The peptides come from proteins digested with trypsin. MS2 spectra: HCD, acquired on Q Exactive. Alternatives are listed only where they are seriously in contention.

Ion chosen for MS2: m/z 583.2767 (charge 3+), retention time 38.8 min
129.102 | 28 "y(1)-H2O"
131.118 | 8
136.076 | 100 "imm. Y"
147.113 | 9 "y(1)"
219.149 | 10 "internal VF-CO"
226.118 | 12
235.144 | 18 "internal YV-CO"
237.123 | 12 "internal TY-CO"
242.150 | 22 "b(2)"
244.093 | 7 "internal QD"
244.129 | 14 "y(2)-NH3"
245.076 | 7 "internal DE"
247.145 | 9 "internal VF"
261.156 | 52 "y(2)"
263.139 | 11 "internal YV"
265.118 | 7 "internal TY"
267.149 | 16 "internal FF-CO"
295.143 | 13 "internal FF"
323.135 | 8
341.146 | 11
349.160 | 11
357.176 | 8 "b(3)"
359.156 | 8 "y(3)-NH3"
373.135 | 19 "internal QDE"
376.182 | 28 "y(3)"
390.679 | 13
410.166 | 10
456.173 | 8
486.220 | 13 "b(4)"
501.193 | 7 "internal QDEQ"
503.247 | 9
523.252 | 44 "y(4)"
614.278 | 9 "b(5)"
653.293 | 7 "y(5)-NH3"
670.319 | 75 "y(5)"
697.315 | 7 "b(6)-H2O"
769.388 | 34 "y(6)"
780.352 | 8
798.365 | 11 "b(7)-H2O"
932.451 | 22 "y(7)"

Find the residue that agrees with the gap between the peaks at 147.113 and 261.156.
Gap: 114.043 | Match: asparagine (N) | Residue mass: 114.043

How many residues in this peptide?
Number of residues: 14.

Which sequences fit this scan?
IQDEQTTYVFFDNK [very high]

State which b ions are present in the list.
b2, b3, b4 and b5.

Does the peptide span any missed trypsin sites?
Missed sites: 0.